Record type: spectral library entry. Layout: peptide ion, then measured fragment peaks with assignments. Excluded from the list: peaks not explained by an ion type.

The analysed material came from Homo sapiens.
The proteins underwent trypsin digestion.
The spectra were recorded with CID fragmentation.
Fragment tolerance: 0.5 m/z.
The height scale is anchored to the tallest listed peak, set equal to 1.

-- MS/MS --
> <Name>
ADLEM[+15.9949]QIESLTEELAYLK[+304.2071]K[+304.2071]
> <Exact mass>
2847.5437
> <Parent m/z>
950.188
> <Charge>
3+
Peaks
442.33, 0.102 "y2(2+)" / 451.26, 0.140 "y1" / 498.82, 0.098 "y3(2+)"
580.36, 0.154 "y4(2+)" / 704.29, 0.029 "b6" / 817.32, 0.088 "b7"
818.37, 0.035 "b7 M+1" / 851.96, 0.183 "y9(2+)" / 883.54, 0.035 "y2"
909.01, 0.081 "y10(2+)" / 929.21, 1.000 "b8-17" / 1016.57, 0.269 "y12(2+)"
1073.07, 0.094 "y13(2+)" / 1137.12, 0.054 "y14(2+)" / 1146.48, 0.030 "b10"
1200.07, 0.106 "b18(2+)" / 1210.63, 0.035 "y15(2+)"
Confidence: 99%